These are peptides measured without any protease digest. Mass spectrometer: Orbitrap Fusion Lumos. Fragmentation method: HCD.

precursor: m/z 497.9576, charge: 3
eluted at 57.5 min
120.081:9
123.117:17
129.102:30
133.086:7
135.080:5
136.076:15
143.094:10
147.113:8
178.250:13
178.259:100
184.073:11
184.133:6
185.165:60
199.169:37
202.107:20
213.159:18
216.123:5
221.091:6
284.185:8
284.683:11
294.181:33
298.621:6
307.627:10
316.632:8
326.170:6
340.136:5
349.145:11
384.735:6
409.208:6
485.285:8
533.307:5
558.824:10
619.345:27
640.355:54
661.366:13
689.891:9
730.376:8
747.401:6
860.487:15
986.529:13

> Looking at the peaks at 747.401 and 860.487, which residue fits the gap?
Delta = 113.086; match: leucine or isoleucine (L/I) (residue mass 113.084).

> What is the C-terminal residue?
K = lysine.

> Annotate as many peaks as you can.
120.08 (imm(F)), 129.10 (y1-H2O), 136.08 (imm(Y)), 147.11 (y1), 185.17 (a2), 213.16 (b2), 221.09 (internal YG), 294.18 (y2), 326.17 (internal PLD), 409.21 (y3), 558.82 (y10(2+)), 619.35 (y5), 640.36 (y11(2+)), 689.89 (y12(2+)), 730.38 (y6-NH3), 747.40 (y6), 860.49 (y7)

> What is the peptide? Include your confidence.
{"LVYGAKLQPLDFK": "99%"}

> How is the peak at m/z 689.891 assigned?
The identity of the m/z 689.891 peak is y12(2+): the last 12 residues (VYGAKLQPLDFK), charge 2+.

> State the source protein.
Antithrombin-III (SERPINC1, P01008), residues 196 to 208.

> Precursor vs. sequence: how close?
That is an error of +0.8 ppm, since the calculated m/z is 497.9572.

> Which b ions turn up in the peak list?
b2.